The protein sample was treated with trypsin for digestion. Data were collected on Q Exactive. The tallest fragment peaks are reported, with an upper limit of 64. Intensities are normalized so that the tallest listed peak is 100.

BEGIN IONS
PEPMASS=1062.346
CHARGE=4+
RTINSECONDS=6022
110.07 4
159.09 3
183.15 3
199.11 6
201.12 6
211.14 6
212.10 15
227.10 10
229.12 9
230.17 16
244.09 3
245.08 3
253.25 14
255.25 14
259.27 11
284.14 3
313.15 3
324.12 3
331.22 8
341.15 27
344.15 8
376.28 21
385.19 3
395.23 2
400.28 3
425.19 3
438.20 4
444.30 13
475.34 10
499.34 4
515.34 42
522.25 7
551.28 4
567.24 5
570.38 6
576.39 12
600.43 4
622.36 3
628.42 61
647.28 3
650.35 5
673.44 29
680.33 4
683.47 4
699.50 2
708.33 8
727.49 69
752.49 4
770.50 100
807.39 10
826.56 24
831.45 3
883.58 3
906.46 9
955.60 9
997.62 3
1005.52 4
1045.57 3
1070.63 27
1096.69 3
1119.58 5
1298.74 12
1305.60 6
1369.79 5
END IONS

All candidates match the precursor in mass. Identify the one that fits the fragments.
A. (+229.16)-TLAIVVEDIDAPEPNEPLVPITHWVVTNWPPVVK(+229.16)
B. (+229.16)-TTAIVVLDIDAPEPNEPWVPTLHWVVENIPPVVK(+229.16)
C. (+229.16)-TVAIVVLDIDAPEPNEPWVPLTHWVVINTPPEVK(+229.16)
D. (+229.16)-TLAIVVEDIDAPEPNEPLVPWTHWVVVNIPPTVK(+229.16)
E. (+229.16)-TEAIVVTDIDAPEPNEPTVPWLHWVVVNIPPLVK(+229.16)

The answer is (+229.16)-TLAIVVEDIDAPEPNEPLVPWTHWVVVNIPPTVK(+229.16), option D.

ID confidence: 0.99
Explained peaks:
| m/z | ion |
|---|---|
| 376.28 | y1 |
| 475.34 | y2 |
| 576.39 | y3 |
| 673.44 | y4 |
| 770.50 | y5 |
| 883.58 | y6 |
| 997.62 | y7 |
| 1096.69 | y8 |
| 331.22 | b1 |
| 444.30 | b2 |
| 515.34 | b3 |
| 628.42 | b4 |
| 727.49 | b5 |
| 826.56 | b6 |
| 955.60 | b7 |
| 1070.63 | b8 |
| 1298.74 | b10 |
| 1369.79 | b11 |
| 752.49 | y5-H2O |
| 600.43 | a4 |
| 699.50 | a5 |
| 183.15 | internal PL-CO |
| 199.11 | internal PT |
| 201.12 | internal TV |
| 211.14 | internal PL |
| 212.10 | internal PN |
| 227.10 | internal PE |
| 229.12 | internal VE |
| 244.09 | internal NE |
| 245.08 | internal ED |
| 284.14 | internal PW |
| 341.15 | internal EPN |
| 344.15 | internal VED |
| 385.19 | internal PWT |
| 395.23 | internal PPTV |
| 425.19 | internal WTH |
| 438.20 | internal PEPN |
| 522.25 | internal PWTH |
| 551.28 | internal PNEPL |
| 567.24 | internal PEPNE |
| 650.35 | internal PNEPLV |
| 708.33 | internal PWTHW |
| 807.39 | internal PWTHWV |
| 110.07 | imm H |
| 159.09 | imm W |
| 230.17 | cleaved tag |